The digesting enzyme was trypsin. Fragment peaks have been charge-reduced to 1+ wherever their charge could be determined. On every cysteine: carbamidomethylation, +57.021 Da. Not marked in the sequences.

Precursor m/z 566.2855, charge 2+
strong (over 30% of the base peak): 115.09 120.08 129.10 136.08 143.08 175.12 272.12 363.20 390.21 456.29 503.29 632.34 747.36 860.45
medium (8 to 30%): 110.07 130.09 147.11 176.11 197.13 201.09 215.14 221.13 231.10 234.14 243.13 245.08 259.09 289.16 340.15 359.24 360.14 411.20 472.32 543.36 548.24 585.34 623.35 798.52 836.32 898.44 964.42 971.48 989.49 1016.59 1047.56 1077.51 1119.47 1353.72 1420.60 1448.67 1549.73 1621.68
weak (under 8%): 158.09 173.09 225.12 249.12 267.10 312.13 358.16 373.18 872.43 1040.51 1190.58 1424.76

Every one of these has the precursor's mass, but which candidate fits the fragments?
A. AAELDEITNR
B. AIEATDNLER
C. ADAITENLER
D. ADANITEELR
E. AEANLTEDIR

The answer is A. Series b and y, matched ions: 10 for A, 2 for B, 1 for C, 1 for D and 4 for E.

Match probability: 99%
Peak assignments:
143.08: b2
747.36: y6
272.12: b3
115.09: a2
860.45: y7
175.12: y1
632.34: y5
390.21: y3
503.29: y4
989.49: y8
215.14: int IT
201.09: int AE
245.08: int DE
197.13: int IT-H2O
289.16: y2
340.15: int ELD-H2O
243.13: int EL
971.48: y8-H2O
225.12: int EL-H2O
158.09: y1-NH3
358.16: int ELD
373.18: y3-NH3
173.09: int AE-CO